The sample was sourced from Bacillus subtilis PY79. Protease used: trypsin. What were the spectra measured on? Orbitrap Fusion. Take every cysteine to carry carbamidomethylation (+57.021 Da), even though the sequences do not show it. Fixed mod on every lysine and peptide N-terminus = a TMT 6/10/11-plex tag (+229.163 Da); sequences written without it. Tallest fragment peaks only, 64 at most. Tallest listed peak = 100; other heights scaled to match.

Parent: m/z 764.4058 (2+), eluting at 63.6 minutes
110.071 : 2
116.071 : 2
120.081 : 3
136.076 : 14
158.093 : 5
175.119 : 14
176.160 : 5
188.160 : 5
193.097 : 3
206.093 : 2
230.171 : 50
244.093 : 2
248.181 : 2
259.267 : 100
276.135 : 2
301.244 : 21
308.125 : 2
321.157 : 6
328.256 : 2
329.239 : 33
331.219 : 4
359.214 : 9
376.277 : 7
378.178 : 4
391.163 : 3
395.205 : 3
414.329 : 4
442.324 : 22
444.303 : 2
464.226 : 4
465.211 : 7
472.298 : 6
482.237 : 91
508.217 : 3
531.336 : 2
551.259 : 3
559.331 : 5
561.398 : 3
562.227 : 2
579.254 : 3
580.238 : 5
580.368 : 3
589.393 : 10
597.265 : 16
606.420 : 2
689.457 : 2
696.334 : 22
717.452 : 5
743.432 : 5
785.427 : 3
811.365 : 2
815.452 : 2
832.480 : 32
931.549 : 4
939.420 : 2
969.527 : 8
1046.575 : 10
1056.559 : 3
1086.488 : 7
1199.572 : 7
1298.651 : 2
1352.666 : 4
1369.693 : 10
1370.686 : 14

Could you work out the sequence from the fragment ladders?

The precursor ion at m/z 764.4058 carries charge 2+, so its neutral mass is 1526.797 Da.

y fragments, read from the C-terminus, starting with one water and one proton (19.018):
y1 175.119: +156.101 = R
y3 395.205: +220.086 = a gap consistent with G + Y
y4 482.237: +87.032 = S
y5 597.265: +115.028 = tentatively D
y6 696.334: +99.069 = V
y7 811.365: +115.031 = D
y8 939.420: +128.055 = Q
y9 1086.488: +147.068 = F
y10 1199.572: +113.084 = L/I
Remaining mass between the last y ion and MH+: 328.23 = V with the terminal +229.16

The b-ion series, read from the N-terminus, with a start of 1.007 (one proton):
b1 329.239: +328.232 = V with the terminal +229.16
b2 442.324: +113.085 = L/I
b3 589.393: +147.069 = F
b4 717.452: +128.059 = Q
b5 832.480: +115.028 = D
b6 931.549: +99.069 = V
b7 1046.575: +115.026 = tentatively D

Partial sequence: VLFQDV<gap 115.026>S<gap 220.086>R. Read L as L or I.

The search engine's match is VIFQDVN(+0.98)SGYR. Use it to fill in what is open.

115.026 = N(+0.98) (calculated 115.027)
220.086 = GY (calculated 220.085)
The whole peptide comes to 1526.793 Da, against 1526.797 measured.

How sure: confident, 99%
Labelled peaks: 120.081 is imm(F), 136.076 is imm(Y), 158.093 is y1-NH3, 175.119 is y1, 230.171 is tag ion, 244.093 is int(QD), 276.135 is int(FQ), 301.244 is a1, 308.125 is int(SGY), 321.157 is y2-NH3, 329.239 is b1, 378.178 is y3-NH3, 391.163 is int(FQD), 395.205 is y3, 414.329 is a2, 442.324 is b2, 464.226 is y4-H2O, 465.211 is y4-NH3, 482.237 is y4, 561.398 is a3, 579.254 is y5-H2O, 580.238 is y5-NH3, 589.393 is b3, 597.265 is y5, 689.457 is a4, 696.334 is y6, 717.452 is b4, 811.365 is y7, 815.452 is b5-NH3, 832.480 is b5, 931.549 is b6, 939.420 is y8, 1046.575 is b7, 1086.488 is y9, 1199.572 is y10